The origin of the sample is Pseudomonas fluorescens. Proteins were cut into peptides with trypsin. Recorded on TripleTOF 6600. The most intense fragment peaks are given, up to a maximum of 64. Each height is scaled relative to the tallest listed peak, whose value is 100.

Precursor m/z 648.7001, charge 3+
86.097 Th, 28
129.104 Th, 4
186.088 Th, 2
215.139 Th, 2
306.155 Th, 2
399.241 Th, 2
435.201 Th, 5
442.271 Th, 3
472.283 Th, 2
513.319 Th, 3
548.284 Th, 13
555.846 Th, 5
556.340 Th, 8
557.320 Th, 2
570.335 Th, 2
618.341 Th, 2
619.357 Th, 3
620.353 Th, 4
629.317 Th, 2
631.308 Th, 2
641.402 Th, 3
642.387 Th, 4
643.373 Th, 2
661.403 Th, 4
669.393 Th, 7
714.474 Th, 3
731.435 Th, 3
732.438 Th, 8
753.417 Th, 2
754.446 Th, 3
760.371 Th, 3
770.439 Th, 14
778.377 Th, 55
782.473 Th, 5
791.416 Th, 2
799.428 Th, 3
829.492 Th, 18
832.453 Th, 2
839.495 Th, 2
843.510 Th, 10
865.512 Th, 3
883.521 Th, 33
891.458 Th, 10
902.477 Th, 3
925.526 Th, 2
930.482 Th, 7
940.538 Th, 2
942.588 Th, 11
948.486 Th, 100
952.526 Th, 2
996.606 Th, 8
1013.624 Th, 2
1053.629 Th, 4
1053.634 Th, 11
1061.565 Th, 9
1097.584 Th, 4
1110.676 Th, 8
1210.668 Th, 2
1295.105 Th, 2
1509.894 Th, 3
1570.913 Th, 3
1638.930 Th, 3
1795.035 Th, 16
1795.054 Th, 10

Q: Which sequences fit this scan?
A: TLKQGLELLGLETLERM (99%)

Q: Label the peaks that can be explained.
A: immonium L/I 86.097, b2 215.139, y2 306.155, y3 435.201, b8²⁺ 442.271, y4 548.284, b6 641.402, b7-NH3 753.417, y6-H2O 760.371, b7 770.439, y6 778.377, b8-H2O 865.512, b8 883.521, y7 891.458, y8-H2O 930.482, y8 948.486, b9 996.606, b10 1053.629, y9 1061.565, b14 1509.894, b15 1638.930, b16 1795.035
Another precursor seems to contribute: ANPAVEIIDLLK, charge 2, m/z 648.38; its peaks: b2 186.088, y6 714.474, y8 942.588, y9 1013.624, y10 1110.676